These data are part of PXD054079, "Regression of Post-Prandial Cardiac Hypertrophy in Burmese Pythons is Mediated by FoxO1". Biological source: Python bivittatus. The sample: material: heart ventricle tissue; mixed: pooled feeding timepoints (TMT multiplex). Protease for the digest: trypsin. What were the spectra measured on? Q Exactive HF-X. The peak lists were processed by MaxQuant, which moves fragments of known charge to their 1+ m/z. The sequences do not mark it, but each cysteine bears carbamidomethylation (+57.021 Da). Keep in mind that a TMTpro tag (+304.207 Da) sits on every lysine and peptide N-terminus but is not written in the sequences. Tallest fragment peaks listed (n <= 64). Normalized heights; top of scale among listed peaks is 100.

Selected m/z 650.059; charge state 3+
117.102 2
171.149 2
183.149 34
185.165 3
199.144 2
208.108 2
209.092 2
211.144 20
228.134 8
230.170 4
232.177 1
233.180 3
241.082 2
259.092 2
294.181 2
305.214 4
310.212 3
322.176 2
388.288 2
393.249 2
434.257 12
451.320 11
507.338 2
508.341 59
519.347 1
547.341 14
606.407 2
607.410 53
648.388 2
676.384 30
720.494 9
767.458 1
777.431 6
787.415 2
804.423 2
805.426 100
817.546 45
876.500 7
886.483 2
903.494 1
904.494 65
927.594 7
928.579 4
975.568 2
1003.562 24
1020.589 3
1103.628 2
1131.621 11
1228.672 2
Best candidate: ELEEVVQPIVGK (99%)
Mods: only the fixed ones; Intensity explained: 93%; Bonds covered: 11 of 11; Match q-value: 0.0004; Source protein: 78 kDa glucose-regulated protein (HSPA5, A0A9F5IKI6); Position in protein: 620-631
Fragment annotation:
451.320 y1
508.341 y2
607.410 y3
720.494 y4
817.546 y5
434.257 b1
547.341 b2
676.384 b3
805.426 b4
904.494 b5
1003.562 b6
1131.621 b7
1228.672 b8
928.579 y6-NH3
787.415 b4-H2O
886.483 b5-H2O
519.347 a2
648.388 a3
777.431 a4
876.500 a5
975.568 a6
1103.628 a7
171.149 int(VV-CO)
183.149 int(PI-CO)
199.144 int(VV)
211.144 int(PI)
228.134 int(VQ)
241.082 int(EE-H2O)
259.092 int(EE)
310.212 int(PIV)
305.214 intact tag